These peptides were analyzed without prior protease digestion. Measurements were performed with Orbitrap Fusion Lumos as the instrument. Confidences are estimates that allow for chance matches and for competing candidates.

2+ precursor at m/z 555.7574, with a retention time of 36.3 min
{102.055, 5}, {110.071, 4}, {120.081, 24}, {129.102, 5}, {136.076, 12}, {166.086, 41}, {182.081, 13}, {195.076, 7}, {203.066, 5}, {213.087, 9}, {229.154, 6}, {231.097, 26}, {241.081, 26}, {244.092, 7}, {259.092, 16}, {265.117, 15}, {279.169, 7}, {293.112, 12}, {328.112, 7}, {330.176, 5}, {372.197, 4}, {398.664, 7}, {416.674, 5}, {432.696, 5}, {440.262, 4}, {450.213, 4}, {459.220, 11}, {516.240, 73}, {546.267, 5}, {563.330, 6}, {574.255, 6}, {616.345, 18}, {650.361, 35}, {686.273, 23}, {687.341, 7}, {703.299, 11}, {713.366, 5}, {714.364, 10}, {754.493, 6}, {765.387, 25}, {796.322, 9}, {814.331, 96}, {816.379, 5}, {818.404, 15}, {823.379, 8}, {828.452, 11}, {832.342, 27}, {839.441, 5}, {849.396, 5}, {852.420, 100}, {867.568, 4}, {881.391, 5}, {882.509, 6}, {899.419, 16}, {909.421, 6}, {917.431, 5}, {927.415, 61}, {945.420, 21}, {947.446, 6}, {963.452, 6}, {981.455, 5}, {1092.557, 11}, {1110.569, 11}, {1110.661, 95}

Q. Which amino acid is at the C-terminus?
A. Phenylalanine, i.e. F.

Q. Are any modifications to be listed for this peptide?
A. No, none to report.

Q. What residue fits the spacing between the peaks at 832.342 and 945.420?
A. Gap 113.078: leucine or isoleucine (L/I), residue mass 113.084.

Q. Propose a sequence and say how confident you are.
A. EESDSRQIF
Match confidence: near certain

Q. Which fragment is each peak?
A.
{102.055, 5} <a1+>, {110.071, 4} <n/a>, {120.081, 24} <F immonium>, {129.102, 5} <n/a>, {136.076, 12} <n/a>, {166.086, 41} <y1+>, {182.081, 13} <n/a>, {195.076, 7} <n/a>, {203.066, 5} <int. SD>, {213.087, 9} <n/a>, {229.154, 6} <n/a>, {231.097, 26} <a2+>, {241.081, 26} <b2-H2O+>, {244.092, 7} <n/a>, {259.092, 16} <b2+>, {265.117, 15} <n/a>, {279.169, 7} <y2+>, {293.112, 12} <n/a>, {328.112, 7} <b3-H2O+>, {330.176, 5} <n/a>, {372.197, 4} <int. SRQ>, {398.664, 7} <n/a>, {416.674, 5} <b7++>, {432.696, 5} <n/a>, {440.262, 4} <n/a>, {450.213, 4} <n/a>, {459.220, 11} <n/a>, {516.240, 73} <n/a>, {546.267, 5} <n/a>, {563.330, 6} <y4+>, {574.255, 6} <n/a>, {616.345, 18} <n/a>, {650.361, 35} <y5+>, {686.273, 23} <b6-H2O+>, {687.341, 7} <n/a>, {703.299, 11} <n/a>, {713.366, 5} <n/a>, {714.364, 10} <n/a>, {754.493, 6} <n/a>, {765.387, 25} <y6+>, {796.322, 9} <n/a>, {814.331, 96} <b7-H2O+>, {816.379, 5} <n/a>, {818.404, 15} <n/a>, {823.379, 8} <n/a>, {828.452, 11} <n/a>, {832.342, 27} <b7+>, {839.441, 5} <n/a>, {849.396, 5} <n/a>, {852.420, 100} <y7+>, {867.568, 4} <n/a>, {881.391, 5} <n/a>, {882.509, 6} <n/a>, {899.419, 16} <n/a>, {909.421, 6} <n/a>, {917.431, 5} <a8+>, {927.415, 61} <b8-H2O+>, {945.420, 21} <b8+>, {947.446, 6} <n/a>, {963.452, 6} <y8-H2O+>, {981.455, 5} <y8+>, {1092.557, 11} <n/a>, {1110.569, 11} <n/a>, {1110.661, 95} <n/a>

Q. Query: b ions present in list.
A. b2, b7 and b8.